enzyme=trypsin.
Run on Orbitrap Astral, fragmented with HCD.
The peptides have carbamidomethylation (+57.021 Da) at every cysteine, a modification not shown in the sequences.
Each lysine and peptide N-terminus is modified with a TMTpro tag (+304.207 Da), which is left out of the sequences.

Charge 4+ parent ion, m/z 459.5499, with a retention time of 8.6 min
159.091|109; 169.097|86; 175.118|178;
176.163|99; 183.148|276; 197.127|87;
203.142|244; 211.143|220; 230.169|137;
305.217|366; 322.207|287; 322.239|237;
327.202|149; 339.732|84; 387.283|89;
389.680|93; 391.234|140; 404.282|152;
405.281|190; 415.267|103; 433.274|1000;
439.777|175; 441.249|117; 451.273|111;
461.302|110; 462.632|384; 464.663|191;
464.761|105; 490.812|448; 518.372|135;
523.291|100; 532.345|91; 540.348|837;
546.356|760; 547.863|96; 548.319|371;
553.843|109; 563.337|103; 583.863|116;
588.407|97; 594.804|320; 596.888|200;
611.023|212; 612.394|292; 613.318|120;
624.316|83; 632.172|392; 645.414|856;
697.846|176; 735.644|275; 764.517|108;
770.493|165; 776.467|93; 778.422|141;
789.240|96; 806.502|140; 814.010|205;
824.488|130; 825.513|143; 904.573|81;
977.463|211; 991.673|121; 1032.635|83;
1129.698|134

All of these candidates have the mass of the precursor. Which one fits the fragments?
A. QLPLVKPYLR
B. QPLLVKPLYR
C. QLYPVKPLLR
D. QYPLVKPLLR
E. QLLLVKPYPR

Answer: A, QLPLVKPYLR. For the b and y ions, the match counts are 9 for A, 7 for B, 4 for C, 2 for D and 5 for E.

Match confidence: 0.99
Fragment assignments: y1 175.118, intact tag 305.217, a1 405.281, b1 433.274, y3 451.273, y5^2 490.812, y6^2 540.348, b2 546.356, y4 548.319, y7^2 596.888, precursor^3 612.394, y8^2 645.414